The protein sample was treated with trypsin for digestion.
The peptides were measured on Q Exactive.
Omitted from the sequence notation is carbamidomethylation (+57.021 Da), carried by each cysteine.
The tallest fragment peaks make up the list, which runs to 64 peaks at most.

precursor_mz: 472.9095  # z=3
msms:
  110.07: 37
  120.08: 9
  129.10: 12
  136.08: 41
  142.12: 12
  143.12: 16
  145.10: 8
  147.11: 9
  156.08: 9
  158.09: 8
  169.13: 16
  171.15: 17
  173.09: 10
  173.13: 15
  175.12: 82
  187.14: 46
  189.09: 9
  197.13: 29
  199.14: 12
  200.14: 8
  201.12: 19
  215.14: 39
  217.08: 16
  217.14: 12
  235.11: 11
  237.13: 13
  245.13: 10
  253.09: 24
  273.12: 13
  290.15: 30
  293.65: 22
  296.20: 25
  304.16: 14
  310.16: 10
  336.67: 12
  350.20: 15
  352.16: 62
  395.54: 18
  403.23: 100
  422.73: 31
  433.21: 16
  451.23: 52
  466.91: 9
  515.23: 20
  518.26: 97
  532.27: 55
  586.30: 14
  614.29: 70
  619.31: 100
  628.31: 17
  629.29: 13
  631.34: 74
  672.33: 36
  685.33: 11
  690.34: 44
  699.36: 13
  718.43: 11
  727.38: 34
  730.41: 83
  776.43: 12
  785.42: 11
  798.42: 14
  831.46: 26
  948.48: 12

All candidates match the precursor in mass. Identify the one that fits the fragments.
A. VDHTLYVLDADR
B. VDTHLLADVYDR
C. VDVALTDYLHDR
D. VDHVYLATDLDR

Answer D: VDHVYLATDLDR.

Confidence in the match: almost certain
Annotation: 175.12 = y1, 290.15 = y2, 403.23 = y3, 518.26 = y4, 619.31 = y5, 310.16 = y5++, 690.34 = y6, 352.16 = b3, 451.23 = b4, 614.29 = b5, 727.38 = b6, 798.42 = b7, 158.09 = y1-NH3, 273.12 = y2-NH3, 672.33 = y6-H2O, 336.67 = y6-H2O++, 785.42 = y7-H2O, 948.48 = y8-H2O, 586.30 = a5, 466.91 = prec-H2O+++, 145.10 = int AT-CO, 173.09 = int AT, 189.09 = int TD-CO, 217.08 = int TD, 237.13 = int HV, 253.09 = int DH, 515.23 = int DHVY, 110.07 = H immonium, 136.08 = Y immonium
Another precursor seems to contribute: LTVVVEER (2+, m/z 472.77): 215.14 = b2, 304.16 = y2, 433.21 = y3, 532.27 = y4, 631.34 = y5, 730.41 = y6, 831.46 = y7